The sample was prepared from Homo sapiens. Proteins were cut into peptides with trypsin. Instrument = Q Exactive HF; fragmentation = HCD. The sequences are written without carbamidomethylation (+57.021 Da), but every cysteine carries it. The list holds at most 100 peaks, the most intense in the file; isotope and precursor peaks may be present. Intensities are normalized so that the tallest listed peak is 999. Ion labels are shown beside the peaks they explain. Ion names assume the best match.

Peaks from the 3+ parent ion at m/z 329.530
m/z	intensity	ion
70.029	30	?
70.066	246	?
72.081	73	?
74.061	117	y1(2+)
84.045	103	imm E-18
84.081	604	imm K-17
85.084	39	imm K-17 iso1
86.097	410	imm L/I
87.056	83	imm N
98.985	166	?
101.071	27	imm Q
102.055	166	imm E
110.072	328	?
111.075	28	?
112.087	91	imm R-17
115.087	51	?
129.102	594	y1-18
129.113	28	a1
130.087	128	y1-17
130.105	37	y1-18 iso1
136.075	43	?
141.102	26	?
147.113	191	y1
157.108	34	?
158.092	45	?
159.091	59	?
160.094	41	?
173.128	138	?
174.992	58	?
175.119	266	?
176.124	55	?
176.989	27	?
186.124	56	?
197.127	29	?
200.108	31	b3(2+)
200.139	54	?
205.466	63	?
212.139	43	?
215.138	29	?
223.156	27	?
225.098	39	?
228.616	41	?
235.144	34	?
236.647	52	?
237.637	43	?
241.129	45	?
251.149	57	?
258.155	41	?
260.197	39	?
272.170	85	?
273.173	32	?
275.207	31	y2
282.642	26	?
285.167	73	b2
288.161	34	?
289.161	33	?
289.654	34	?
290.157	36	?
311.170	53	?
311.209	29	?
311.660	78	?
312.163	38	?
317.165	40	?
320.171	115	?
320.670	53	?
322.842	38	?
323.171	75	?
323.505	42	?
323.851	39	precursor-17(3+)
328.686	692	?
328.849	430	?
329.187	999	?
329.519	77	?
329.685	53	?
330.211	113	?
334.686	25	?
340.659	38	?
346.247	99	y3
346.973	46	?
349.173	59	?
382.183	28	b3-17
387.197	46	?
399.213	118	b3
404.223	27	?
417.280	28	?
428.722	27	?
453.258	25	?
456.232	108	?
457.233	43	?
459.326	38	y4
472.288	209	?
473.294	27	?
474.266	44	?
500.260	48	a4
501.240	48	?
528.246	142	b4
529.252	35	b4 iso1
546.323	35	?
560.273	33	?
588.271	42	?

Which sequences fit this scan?
RQNEIAKK [0.99]

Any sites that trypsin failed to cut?
No cut occurred after R1 and K7, so the count is 2.

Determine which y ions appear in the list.
y1, y2, y3 and y4.